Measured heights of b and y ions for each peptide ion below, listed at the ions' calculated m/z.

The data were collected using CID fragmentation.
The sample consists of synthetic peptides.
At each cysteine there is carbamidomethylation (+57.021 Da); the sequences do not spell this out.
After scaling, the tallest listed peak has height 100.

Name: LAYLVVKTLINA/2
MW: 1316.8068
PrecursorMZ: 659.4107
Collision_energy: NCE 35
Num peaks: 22
204.098 18 y2
317.182 39 y3
348.192 19 b3
429.276 2 y8++
430.266 11 y4
461.276 27 b4
485.818 2 y9++
501.323 2 b9++
531.314 18 y5
557.865 11 b10++
560.344 78 b5
567.350 16 y10++
602.869 10 y11++
614.887 91 b11++
758.477 90 y7
787.508 12 b7
857.545 49 y8
888.555 19 b8
970.630 12 y9
1001.639 81 b9
1114.723 100 b10
1133.693 5 y10

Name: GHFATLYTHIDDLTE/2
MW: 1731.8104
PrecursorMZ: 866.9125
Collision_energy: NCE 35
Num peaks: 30
249.108 1 y2
342.156 6 b3
362.192 1 y3
413.193 4 b4
514.241 4 b5
571.293 2 b10++
592.246 3 y5
610.296 2 y10++
627.325 13 b6
628.807 4 b11++
686.320 29 b12++
705.330 4 y6
742.862 100 b13++
769.872 1 y13++
790.388 13 b7
793.386 73 b14++
838.402 3 y14++
842.389 10 y7
891.436 6 b8
943.437 12 y8
1028.495 6 b9
1106.500 21 y9
1141.579 13 b10
1219.584 8 y10
1256.606 9 b11
1320.632 10 y11
1371.633 9 b12
1391.669 8 y12
1484.717 14 b13
1538.737 11 y13

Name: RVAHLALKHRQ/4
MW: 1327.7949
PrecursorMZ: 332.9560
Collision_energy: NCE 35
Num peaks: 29
147.076 6 y1
216.803 2 b6+++
220.622 58 y3++
232.640 48 b4++
251.489 2 y6+++
254.498 70 b7+++
256.177 4 b2
284.669 12 y4++
289.182 46 b5++
297.196 25 b8+++
303.178 13 y2
324.701 72 b6++
327.214 34 b3
341.211 8 y5++
342.882 2 b9+++
376.730 50 y6++
381.243 28 b7++
391.572 6 y10+++
394.916 25 b10+++
433.272 100 y7++
440.236 42 y3
445.290 16 b8++
464.273 36 b4
501.801 3 y8++
537.320 2 y9++
568.331 5 y4
577.357 2 b5
648.394 6 b6
761.478 2 b7

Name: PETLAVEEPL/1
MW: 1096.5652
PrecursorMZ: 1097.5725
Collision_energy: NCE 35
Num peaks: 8
441.234 2 b4
512.271 7 b5
611.340 15 b6
740.383 14 b7
770.429 9 y7
869.425 100 b8
871.477 1 y8
966.478 17 b9

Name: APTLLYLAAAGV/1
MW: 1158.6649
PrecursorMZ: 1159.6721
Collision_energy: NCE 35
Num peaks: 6
659.376 4 b6
772.460 10 b7
843.497 30 b8
914.535 68 b9
985.572 100 b10
1042.593 37 b11

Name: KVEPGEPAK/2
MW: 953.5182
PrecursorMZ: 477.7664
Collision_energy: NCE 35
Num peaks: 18
147.113 3 y1
218.150 3 y2
228.171 8 b2
299.663 2 y6++
315.203 51 y3
357.213 28 b3
369.195 2 b7++
404.714 2 b8++
413.719 2 y8++
444.245 2 y4
454.266 2 b4
501.267 3 y5
511.287 2 b5
598.320 100 y6
640.330 41 b6
727.362 72 y7
808.420 17 b8
826.430 88 y8

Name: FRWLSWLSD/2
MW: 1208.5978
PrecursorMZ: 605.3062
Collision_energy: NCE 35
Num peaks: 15
221.077 31 y2
304.177 7 b2
334.161 16 y3
438.729 1 b6++
490.256 16 b3
495.271 20 b7++
520.240 19 y4
531.772 4 y8++
538.787 57 b8++
690.372 30 b5
720.356 2 y6
876.452 44 b6
906.436 9 y7
989.536 100 b7
1076.568 3 b8

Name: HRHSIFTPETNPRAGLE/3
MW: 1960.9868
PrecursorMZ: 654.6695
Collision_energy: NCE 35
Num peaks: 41
216.117 2 b3++
259.633 7 b4++
261.145 4 y2
294.167 6 b2
316.175 9 b5++
378.704 4 y7++
389.203 19 y4
429.227 4 y8++
431.226 39 b3
440.233 40 b7++
488.759 6 b8++
493.749 8 y9++
518.258 11 b4
542.275 91 y10++
545.304 9 y5
553.281 25 b9++
592.799 24 y11++
603.804 18 b10++
631.342 32 b5
642.357 99 y6
660.826 1 b11++
666.333 6 y12++
709.352 8 b12++
722.875 8 y13++
756.400 23 y7
766.391 3 y14++
778.411 25 b6
787.403 9 b13++
822.921 9 b14++
834.921 14 y15++
851.432 26 b15++
857.448 28 y8
879.458 25 b7
907.974 100 b16++
912.971 3 y16++
976.511 5 b8
986.490 7 y9
1083.543 48 y10
1105.554 2 b9
1184.591 5 y11
1331.659 2 y12

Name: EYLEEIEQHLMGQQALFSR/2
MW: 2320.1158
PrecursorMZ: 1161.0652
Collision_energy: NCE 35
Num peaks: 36
406.197 3 b3
409.219 13 y3
522.303 13 y4
535.240 4 b4
593.341 17 y5
644.335 3 y11++
664.282 7 b5
708.364 1 y12++
721.399 18 y6
772.886 2 y13++
777.367 8 b6
829.428 13 y14++
849.458 13 y7
893.949 22 y15++
900.417 2 b15++
906.479 100 y8
958.470 16 y16++
1015.012 22 y17++
1030.493 2 b17++
1034.468 6 b8
1037.520 95 y9
1096.544 11 y18++
1150.604 44 y10
1171.527 16 b9
1284.611 44 b10
1287.663 81 y11
1415.721 79 y12
1472.673 8 b12
1544.764 41 y13
1600.731 10 b13
1657.848 13 y14
1728.790 8 b14
1786.891 5 y15
1799.827 7 b15
1912.911 11 b16
1915.933 1 y16

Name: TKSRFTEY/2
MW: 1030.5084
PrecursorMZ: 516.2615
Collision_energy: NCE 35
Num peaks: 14
182.081 16 y1
230.150 12 b2
311.124 4 y2
361.203 2 b6++
401.690 4 y6++
412.171 10 y3
425.725 100 b7++
465.738 20 y7++
473.283 6 b4
620.352 6 b5
715.341 6 y5
721.399 12 b6
802.373 96 y6
850.442 27 b7

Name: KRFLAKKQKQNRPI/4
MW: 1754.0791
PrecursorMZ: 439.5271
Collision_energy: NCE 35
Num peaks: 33
229.155 15 y2
248.834 6 b6+++
273.182 6 b4++
291.532 6 b7+++
295.175 27 y7+++
314.182 18 y5++
337.873 18 y8+++
372.748 36 b6++
376.917 58 b9+++
378.230 33 y6++
380.572 30 y9+++
385.256 21 y3
404.251 42 y10+++
419.603 94 b10+++
432.272 6 b3
442.259 3 y7++
457.617 6 b11+++
490.968 27 y12+++
499.299 64 y4
500.824 36 b8++
506.307 100 y8++
509.651 27 b12+++
542.002 30 b13+++
543.002 52 y13+++
545.356 12 b4
564.872 48 b9++
570.354 82 y9++
605.873 64 y10++
616.393 12 b5
627.357 36 y5
662.415 6 y11++
744.488 6 b6
755.452 9 y6

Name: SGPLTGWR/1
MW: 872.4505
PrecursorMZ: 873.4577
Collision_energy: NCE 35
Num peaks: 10
355.198 19 b4
361.198 21 y2
418.220 41 y3
456.245 51 b5
513.267 36 b6
519.267 54 y4
632.352 11 y5
699.346 100 b7
729.404 97 y6
786.426 57 y7